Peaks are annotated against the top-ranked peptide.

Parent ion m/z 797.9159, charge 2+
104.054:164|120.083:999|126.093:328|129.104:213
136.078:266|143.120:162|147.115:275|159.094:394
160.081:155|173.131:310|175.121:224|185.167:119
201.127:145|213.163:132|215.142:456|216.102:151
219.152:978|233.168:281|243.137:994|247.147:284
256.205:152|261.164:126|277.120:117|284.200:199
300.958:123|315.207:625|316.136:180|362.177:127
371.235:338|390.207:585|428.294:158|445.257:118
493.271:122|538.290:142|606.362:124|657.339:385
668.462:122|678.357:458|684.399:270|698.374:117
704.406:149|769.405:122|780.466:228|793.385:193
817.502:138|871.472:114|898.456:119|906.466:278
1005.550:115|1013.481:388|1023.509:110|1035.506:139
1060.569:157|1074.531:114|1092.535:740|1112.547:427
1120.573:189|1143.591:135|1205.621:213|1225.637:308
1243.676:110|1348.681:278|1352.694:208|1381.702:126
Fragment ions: y1+ = 147.115 | y6+ = 678.357 | y7+ = 793.385 | y8+ = 906.466 | y9+ = 1035.506 | y10+ = 1092.535 | y11+ = 1205.621 | y12+ = 1352.694 | b2+ = 243.137 | b3+ = 390.207 | y1-H2O+ = 129.104 | y10-H2O+ = 1074.531 | a2+ = 215.142 | F immonium = 120.083
Proposed peptide: IEFLGELDGPTFEK (prob. 99%)
Modified residues: none
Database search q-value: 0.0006
Taxon: Leuconostoc gasicomitatum
Neutral mass: 1593.817 Da
Residues the ladder does not order: I1-E2, G9-E13

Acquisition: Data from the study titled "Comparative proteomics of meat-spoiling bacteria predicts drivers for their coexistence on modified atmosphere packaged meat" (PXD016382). Sample details: material: bacterial cells; medium: meat simulation medium; time: exponential growth phase. Proteolysis was carried out with trypsin. Measured on Q Exactive HF-X (HCD).